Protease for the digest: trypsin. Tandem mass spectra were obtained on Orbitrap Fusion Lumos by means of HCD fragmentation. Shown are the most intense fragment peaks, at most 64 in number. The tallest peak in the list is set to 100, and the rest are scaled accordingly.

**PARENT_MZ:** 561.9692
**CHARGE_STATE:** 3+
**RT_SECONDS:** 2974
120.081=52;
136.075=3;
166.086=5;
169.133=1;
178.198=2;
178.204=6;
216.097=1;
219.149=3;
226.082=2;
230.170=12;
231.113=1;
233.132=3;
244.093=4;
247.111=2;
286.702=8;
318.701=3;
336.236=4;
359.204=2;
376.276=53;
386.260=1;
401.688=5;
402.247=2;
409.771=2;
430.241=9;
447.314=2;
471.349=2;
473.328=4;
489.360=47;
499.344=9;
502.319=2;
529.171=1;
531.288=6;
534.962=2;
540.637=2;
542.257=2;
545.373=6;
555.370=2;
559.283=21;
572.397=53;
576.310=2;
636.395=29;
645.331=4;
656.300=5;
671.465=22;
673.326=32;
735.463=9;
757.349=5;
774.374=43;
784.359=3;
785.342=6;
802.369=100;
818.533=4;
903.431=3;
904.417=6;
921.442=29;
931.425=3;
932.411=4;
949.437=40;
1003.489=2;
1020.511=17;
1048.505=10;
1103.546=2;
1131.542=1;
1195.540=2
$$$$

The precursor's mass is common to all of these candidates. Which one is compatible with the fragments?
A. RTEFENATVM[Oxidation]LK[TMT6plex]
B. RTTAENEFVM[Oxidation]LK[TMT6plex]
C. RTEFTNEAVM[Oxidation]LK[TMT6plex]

B; RTTAENEFVM[Oxidation]LK[TMT6plex]. For the b and y ions, the match counts are 8 for A, 14 for B and 8 for C.

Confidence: 99%
Fragment assignments:
* 120.081 = imm(F)
* 216.097 = int(EN-CO)
* 226.082 = int(EN-H2O)
* 230.170 = intact tag
* 244.093 = int(EN)
* 247.111 = int(VM[Oxidation])
* 286.702 = y3-CH4SO 2+
* 318.701 = y3 2+
* 359.204 = b3
* 376.276 = y1
* 401.688 = b7 2+
* 402.247 = a4
* 430.241 = b4
* 471.349 = y2-H2O
* 489.360 = y2
* 531.288 = a5
* 540.637 = p-CH4SO 3+
* 542.257 = b5-NH3
* 559.283 = b5
* 572.397 = y3-CH4SO
* 636.395 = y3
* 645.331 = a6
* 656.300 = b6-NH3
* 671.465 = y4-CH4SO
* 673.326 = b6
* 735.463 = y4
* 774.374 = a7
* 784.359 = b7-H2O
* 785.342 = b7-NH3
* 802.369 = b7
* 818.533 = y5-CH4SO
* 921.442 = a8
* 931.425 = b8-H2O
* 932.411 = b8-NH3
* 949.437 = b8
* 1020.511 = a9
* 1048.505 = b9
* 1131.542 = b10-CH4SO
* 1195.540 = b10